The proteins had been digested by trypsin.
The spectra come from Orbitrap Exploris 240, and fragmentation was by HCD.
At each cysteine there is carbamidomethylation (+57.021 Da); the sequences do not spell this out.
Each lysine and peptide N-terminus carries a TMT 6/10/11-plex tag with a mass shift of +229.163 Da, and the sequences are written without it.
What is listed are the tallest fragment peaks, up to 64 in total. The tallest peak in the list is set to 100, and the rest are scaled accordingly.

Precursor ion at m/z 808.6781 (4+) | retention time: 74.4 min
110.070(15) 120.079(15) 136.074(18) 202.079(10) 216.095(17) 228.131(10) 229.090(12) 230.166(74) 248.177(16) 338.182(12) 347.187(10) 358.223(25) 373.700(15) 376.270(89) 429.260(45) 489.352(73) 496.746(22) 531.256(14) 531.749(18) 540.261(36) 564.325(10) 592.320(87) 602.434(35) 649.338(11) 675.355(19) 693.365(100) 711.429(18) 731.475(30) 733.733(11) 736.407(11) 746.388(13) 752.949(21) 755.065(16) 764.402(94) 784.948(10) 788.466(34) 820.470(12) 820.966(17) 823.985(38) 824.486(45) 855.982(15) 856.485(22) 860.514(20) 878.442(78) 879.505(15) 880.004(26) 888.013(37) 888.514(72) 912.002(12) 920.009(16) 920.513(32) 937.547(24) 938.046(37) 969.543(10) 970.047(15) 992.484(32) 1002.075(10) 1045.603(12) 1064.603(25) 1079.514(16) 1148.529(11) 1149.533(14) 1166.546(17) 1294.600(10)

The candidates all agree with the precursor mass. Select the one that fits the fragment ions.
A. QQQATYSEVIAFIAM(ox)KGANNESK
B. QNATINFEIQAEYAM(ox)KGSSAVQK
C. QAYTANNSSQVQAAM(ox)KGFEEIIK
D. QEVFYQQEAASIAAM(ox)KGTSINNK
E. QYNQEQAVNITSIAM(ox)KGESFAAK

Answer: C
Matches (b and y ions) = 2 for A, 2 for B, 22 for C, 2 for D and 2 for E.

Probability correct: 99%
Fragment assignments: immonium F = 120.079, immonium Y = 136.074, internal NS = 202.079, internal SQ = 216.095, internal QV = 228.131, internal NN = 229.090, cleaved tag = 230.166, b1 = 358.223, y1 = 376.270, b2 = 429.260, y2 = 489.352, a3 = 564.325, b3 = 592.320, y3 = 602.434, b4-H2O = 675.355, b4 = 693.365, y8^2+ = 711.429, y4 = 731.475, a5 = 736.407, b5-H2O = 746.388, y9-CH4SO^2+ = 752.949, b5 = 764.402, y9^2+ = 784.948, y10-CH4SO^2+ = 788.466, y10^2+ = 820.470, y10^2+ isotope = 820.966, y11-CH4SO^2+ = 823.985, y11-CH4SO^2+ isotope = 824.486, y11^2+ = 855.982, y11^2+ isotope = 856.485, y5 = 860.514, b6 = 878.442, y12-CH4SO^2+ = 888.013, y12-CH4SO^2+ isotope = 888.514, y12^2+ = 920.009, y12^2+ isotope = 920.513, y13-CH4SO^2+ = 937.547, y13-CH4SO^2+ isotope = 938.046, y13^2+ = 969.543, y13^2+ isotope = 970.047, b7 = 992.484, y7 = 1064.603, b8 = 1079.514, b9-H2O = 1148.529, b9-H2O isotope = 1149.533, b9 = 1166.546, b10 = 1294.600